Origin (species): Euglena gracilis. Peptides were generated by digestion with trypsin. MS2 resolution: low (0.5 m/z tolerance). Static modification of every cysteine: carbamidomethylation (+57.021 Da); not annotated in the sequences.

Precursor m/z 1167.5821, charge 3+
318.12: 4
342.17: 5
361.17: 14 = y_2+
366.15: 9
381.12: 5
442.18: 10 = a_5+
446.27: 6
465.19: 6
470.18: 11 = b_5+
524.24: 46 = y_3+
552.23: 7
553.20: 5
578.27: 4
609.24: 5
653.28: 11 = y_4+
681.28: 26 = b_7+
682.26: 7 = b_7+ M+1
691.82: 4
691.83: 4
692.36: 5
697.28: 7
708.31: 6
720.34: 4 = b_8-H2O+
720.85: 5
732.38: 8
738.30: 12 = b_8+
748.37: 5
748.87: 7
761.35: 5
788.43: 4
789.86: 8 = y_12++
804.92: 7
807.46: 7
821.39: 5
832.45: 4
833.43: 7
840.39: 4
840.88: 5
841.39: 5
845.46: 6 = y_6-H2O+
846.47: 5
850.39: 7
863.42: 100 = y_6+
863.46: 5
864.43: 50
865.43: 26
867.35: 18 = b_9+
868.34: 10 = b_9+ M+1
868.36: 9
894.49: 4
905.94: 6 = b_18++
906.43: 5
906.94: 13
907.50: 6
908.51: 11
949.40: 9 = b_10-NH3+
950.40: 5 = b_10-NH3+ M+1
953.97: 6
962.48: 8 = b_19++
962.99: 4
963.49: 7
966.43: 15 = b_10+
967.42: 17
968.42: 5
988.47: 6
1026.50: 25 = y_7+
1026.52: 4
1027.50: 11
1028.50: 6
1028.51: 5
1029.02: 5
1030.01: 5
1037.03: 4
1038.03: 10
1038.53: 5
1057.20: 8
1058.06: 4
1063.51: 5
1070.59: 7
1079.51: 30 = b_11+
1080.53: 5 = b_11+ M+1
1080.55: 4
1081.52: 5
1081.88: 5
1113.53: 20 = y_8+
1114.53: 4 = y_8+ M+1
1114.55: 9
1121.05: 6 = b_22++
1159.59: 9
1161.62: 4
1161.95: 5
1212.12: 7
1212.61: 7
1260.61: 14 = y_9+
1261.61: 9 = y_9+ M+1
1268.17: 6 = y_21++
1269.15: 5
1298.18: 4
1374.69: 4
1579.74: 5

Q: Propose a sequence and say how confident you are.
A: (-17.03)-QFGPGPNGEVIGFTELALIGM(+15.99)LFSYPLEYWR, 99%

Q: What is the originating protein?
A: Chloroplast light-harvesting complex I protein (Lhca10, A8HPE4), residues 144 to 174; the same sequence is also encoded elsewhere (other genes: 1).

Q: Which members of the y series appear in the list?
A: y2, y3, y4, y6, y7, y8, y9, y12 and y21.

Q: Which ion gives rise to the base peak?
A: m/z 863.42 corresponds to y_6+, i.e. the last 6 residues (PLEYWR), charge 1+.